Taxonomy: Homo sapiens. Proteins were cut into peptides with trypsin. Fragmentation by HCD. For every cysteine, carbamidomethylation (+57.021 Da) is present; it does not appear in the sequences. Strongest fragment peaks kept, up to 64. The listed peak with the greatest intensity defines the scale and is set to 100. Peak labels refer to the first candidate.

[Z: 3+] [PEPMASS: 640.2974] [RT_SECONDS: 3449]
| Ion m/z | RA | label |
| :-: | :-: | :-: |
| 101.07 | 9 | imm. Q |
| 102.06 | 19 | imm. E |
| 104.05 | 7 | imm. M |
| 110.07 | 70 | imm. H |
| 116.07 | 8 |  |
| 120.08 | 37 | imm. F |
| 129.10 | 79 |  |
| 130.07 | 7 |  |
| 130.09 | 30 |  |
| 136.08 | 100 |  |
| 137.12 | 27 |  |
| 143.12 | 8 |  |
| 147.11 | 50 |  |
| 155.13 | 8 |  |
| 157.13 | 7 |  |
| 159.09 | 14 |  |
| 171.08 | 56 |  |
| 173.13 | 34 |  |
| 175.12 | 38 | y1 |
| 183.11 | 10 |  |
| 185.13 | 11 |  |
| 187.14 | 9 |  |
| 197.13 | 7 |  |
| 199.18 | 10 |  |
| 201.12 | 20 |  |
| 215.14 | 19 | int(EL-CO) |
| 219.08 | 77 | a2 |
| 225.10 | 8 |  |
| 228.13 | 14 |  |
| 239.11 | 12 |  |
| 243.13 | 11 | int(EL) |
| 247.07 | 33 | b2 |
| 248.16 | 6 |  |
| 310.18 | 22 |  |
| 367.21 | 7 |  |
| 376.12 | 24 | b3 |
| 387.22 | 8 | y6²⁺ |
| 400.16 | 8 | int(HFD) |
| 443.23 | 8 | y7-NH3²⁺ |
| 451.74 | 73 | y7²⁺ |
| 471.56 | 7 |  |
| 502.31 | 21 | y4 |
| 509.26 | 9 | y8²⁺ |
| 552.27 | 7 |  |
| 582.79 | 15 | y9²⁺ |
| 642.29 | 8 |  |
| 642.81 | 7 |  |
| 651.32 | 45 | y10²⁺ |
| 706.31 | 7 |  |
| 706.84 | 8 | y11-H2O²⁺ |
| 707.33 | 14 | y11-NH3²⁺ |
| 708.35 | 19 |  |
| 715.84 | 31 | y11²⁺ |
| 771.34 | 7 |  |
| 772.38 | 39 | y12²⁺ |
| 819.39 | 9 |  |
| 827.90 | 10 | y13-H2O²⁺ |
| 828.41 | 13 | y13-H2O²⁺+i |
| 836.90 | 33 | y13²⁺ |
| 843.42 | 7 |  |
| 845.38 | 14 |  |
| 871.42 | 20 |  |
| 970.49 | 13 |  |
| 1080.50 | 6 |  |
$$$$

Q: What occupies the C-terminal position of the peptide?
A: Arginine [R].

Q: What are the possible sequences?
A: DMELEHFDERDKAQR
Match probability: 99%

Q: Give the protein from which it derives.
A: Serine/threonine-protein kinase DCLK1 (DCLK1, O15075), residues 6 to 20.

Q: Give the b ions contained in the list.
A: b2 and b3.

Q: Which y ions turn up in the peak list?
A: y1, y4, y6, y7, y8, y9, y10, y11, y12 and y13.